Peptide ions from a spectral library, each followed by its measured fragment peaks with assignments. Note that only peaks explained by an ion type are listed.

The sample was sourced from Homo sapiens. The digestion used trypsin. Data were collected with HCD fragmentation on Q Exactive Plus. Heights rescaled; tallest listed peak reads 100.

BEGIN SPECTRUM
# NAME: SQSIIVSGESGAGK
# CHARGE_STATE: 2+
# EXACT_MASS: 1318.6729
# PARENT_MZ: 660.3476
        mass       RA [%]   assignment
     129.066            8       int GA
     129.103           37        y1-18
     130.086            8        y1-17
     147.113           17           y1
     173.129           12    int SI-28
     185.165            5    int IV-28
     186.124           14        y2-18
     188.103            5           a2
     199.071           18        b2-17
     201.123           20       int SI
     204.135           18           y2
     213.160            5       int IV
     216.098          100           b2
     227.176            5       int II
     275.172           20           y3
     285.119           90        b3-18
     286.102           11        b3-17
     303.129           56           b3
     314.207            9      int SII
     332.194           26           y4
     388.217            5           a4
     398.203           29        b4-18
     401.218            8        y5-18
     416.213            7           b4
     419.225           39           y5
     605.288           29           y7
     674.304           11        y8-18
     692.322           67           y8
     791.390           64           y9
     884.444            8        b9-17
     904.473           67          y10
    1017.558           22          y11
    1104.592           37          y12
END SPECTRUM
ID confidence: 99%

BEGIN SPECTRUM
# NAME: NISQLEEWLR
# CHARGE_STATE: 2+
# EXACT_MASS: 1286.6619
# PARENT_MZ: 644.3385
        mass       RA [%]   assignment
     158.093            5        y1-17
     159.092           11        Imm-W
     173.129            8    int IS-28
     175.119           33           y1
     183.113           28    int IS-18
     198.087            2    int SQ-18
     200.139          100           a2
     201.123            4       int IS
     211.108            9        b2-17
     214.155            3    int QL-28
     215.140            4    int LE-28
     216.098           18       int SQ
     225.124            2    int LE-18
     228.134           25           b2
     241.081            2    int EE-18
     242.150            2       int QL
     243.134            8       int LE
     259.091            5       int EE
     271.176            7        y2-17
     288.135            2    int EW-28
     288.203            6           y2
     297.156            3        b3-18
     300.170            2       int WL
     311.172            4   int ISQ-18
     315.167            3           b3
     316.129            3       int EW
     329.181            5      int ISQ
     354.165            2   int LEE-18
     371.192            2      int QLE
     372.177            8      int LEE
     427.162            3   int EEW-18
     445.171            3      int EEW
     457.256            6        y3-17
     458.226            4     int SQLE
     474.282           16           y3
     558.254            3     int LEEW
     585.315            2        y4-18
     586.304            2        y4-17
     603.325           18           y4
     714.355            4        y5-18
     732.368           21           y5
     845.452           23           y6
     955.502            4        y7-18
     956.491            7        y7-17
     973.512           10           y7
    1042.528            3        y8-18
    1043.522            3        y8-17
    1060.544           66           y8
END SPECTRUM
ID confidence: 99%

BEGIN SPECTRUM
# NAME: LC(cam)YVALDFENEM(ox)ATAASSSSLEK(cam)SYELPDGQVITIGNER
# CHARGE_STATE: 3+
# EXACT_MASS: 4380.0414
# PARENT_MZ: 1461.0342
        mass       RA [%]   assignment
     120.081            5        Imm-F
     133.043            6   Imm-C(cam)
     136.076           45        Imm-Y
     175.119           23           y1
     235.145            8    int YV-28
     246.128            9           a2
     263.140            9       int YV
     274.122           70           b2
     277.119            6       int FE
     284.197            4      int VAL
     296.107            9 int C(cam)Y-28
     300.158            4      int ALD
     304.162            4           y2
     324.102           18  int C(cam)Y
     334.176            7      int YVA
     398.168            4     int PDGQ
     418.204            6           y3
     423.170           23 int C(cam)YV
     437.186           47           b3
     447.260            5     int YVAL
     475.226           46           y4
     494.206           18 int C(cam)YVA
     497.237            4    int PDGQV
     508.257            6           a4
     536.256            9           b4
     579.296            8           a5
     588.313           16           y5
     607.291           11           b5
     610.319            4   int PDGQVI
     689.359           48           y6
     692.383            4           a6
     720.374            4           b6
     802.442           27           y7
     901.511           13           y8
    1086.593           72          y10
    1281.651            7       y12-17
    1298.673          100          y12
    1411.765           27          y13
    1540.800           11          y14
    1703.860           13          y15
    1790.909           25          y16
    1878.877           29    y34-18^2+
    1976.014            9          y17
    2105.044            5          y18
END SPECTRUM
ID confidence: 85%

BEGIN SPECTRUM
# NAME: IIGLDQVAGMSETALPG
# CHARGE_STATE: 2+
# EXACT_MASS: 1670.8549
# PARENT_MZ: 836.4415
        mass       RA [%]   assignment
     155.082            3        y2-18
     173.092          100           y2
     199.181            8           a2
     227.175            6           b2
     228.134            3      int VAG
     284.197            5           b3
     286.142            2      int GLD
     286.174            3           y3
     300.120           11   int SET-18
     318.129            2      int SET
     357.177            2      int LDQ
     369.285            3           a4
     397.278            2           b4
     399.222            3     int IGLD
     414.198            4     int GLDQ
     623.343            2        b6-17
     739.434            4           b7
     810.473            5           b8
     867.496            7           b9
     998.537            4          b10
    1298.629            2       b13-17
END SPECTRUM
ID confidence: 99%